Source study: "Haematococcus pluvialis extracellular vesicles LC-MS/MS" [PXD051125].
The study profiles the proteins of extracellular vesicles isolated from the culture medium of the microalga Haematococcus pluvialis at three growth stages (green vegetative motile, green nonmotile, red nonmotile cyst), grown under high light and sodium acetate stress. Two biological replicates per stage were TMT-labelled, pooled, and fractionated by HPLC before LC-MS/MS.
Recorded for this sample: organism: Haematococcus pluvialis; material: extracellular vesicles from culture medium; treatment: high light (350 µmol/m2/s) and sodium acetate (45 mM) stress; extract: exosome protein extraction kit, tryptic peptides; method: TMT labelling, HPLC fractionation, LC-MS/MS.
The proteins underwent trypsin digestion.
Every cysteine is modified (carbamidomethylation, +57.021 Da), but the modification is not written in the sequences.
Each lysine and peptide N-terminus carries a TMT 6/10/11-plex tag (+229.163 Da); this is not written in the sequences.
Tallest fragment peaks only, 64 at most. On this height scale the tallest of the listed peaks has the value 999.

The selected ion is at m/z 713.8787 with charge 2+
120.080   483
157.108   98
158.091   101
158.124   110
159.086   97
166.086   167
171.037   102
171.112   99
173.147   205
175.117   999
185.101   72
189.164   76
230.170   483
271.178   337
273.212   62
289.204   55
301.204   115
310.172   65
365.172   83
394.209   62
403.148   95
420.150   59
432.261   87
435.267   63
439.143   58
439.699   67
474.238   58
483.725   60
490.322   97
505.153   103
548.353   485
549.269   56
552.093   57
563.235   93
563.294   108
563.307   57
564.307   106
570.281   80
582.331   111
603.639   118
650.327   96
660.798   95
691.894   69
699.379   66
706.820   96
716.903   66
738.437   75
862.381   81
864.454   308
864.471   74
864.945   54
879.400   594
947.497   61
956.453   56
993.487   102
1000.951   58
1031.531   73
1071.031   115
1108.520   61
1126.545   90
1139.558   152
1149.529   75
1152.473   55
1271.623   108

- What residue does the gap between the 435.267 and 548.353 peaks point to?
  Gap of 113.086 observed, consistent with residue mass 113.084 for leucine or isoleucine (L/I).

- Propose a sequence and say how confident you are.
  1) AFDSNDIFIR - 0.99

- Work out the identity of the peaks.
  175.12 (y1), 435.27 (y3), 548.35 (y4), 864.45 (y7), 1126.55 (y9), 301.20 (b1), 563.31 (b3), 650.33 (b4), 879.40 (b6), 1139.56 (b8), 157.11 (y1-18), 158.09 (y1-17), 271.18 (y2-17), 1108.52 (y9-18), 862.38 (b6-17), 273.21 (a1), 120.08 (imm(F)), 230.17 (tag ion)

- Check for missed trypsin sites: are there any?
  No site was missed.

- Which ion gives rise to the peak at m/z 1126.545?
  It is y9 at m/z 1126.545: the last 9 residues (FDSNDIFIR), charge 1+.

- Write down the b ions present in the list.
  b1, b3, b4, b6 and b8.